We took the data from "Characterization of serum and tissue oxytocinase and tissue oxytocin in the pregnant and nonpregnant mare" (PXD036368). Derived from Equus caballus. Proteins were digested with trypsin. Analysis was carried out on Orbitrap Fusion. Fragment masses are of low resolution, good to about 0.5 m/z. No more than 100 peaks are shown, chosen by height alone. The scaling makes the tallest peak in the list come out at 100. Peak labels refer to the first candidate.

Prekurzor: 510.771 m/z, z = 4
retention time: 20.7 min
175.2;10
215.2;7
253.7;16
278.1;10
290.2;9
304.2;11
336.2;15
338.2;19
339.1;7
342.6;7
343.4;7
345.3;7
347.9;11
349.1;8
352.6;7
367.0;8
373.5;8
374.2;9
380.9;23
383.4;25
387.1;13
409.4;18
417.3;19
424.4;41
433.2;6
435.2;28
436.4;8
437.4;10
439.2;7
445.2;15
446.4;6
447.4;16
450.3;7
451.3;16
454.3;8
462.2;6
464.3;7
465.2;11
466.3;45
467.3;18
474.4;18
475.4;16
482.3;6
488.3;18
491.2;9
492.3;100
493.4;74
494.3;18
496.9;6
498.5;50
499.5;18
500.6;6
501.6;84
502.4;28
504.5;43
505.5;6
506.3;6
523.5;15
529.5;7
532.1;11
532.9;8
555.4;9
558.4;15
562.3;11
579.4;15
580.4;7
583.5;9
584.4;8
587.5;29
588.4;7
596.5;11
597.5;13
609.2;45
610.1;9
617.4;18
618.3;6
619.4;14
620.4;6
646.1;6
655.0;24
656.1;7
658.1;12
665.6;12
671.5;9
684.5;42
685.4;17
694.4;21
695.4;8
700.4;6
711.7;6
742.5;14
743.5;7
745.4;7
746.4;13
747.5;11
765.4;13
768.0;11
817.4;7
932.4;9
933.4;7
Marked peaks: 175.2: y1 +R | 447.4: y4 +SNA | 562.3: y5 +D | 466.3: y8^2 +KLK | 597.5: y10^2 +FD | 655.0: y11^2 +D | 768.0: y13^2 +LI | 506.3: b4 | 253.7: b4^2 | 424.4: b7^2 +LID | 555.4: b9^2 +FD | 619.4: b10^2 or b5
Candidate: HRPDLIDFDKLKDSNAR, very high, 99%
Chemical formula: C88H142N28O28
Theoretical neutral mass: 2039.0548 Da
Matched intensity: 14%
Bonds covered: 7 of 16
Protein: Spectrin beta chain (SPTB, A0A3Q2HTV6)
Protein positions: 215-231
Protein's organism: Equus caballus
Measured neutral mass: 2039.055 Da